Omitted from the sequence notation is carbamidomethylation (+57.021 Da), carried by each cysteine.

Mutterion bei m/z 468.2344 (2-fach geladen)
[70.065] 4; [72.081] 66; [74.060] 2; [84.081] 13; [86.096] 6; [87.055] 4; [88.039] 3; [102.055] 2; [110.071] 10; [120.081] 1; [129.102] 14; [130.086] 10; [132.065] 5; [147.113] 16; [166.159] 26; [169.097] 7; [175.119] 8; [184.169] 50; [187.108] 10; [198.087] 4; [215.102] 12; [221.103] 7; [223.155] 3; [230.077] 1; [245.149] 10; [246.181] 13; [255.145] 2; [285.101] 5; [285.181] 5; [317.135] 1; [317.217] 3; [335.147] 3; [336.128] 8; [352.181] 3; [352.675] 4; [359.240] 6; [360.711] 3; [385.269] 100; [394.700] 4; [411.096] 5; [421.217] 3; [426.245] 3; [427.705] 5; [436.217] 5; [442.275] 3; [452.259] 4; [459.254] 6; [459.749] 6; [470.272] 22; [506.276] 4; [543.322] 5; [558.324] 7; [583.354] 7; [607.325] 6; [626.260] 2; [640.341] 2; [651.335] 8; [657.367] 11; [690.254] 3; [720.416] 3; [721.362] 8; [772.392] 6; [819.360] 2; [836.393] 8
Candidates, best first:
1) VDNTM[+15.9949]ALR (0.99)
Modified residues: oxidation on M5
Molecular formula: C37H66N12O14S
Calculated monoisotopic mass: 934.4542 Da
Error: +0.0 ppm
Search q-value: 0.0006
Organism: Helicobacter pylori
Ions assigned:
| m/z | ion |
|---|---|
| 72.081 | Imm-V |
| 74.060 | Imm-T |
| 86.096 | Imm-L/I |
| 87.055 | Imm-N |
| 88.039 | Imm-D |
| 175.119 | y1 |
| 187.108 | a2 |
| 215.102 | b2 |
| 352.181 | y6-H2O²⁺ |
| 352.675 | y6-NH3²⁺ |
| 359.240 | y3 |
| 442.275 | y4-CH4SO |
| 506.276 | y4 |
| 543.322 | y5-CH4SO |
| 607.325 | y5 |
| 657.367 | y6-CH4SO |
| 721.362 | y6 |
| 772.392 | y7-CH4SO |
| 819.360 | y7-NH3 |
| 836.393 | y7 |

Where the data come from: The sample: organism: Helicobacter pylori. The peptides come from proteins digested with trypsin.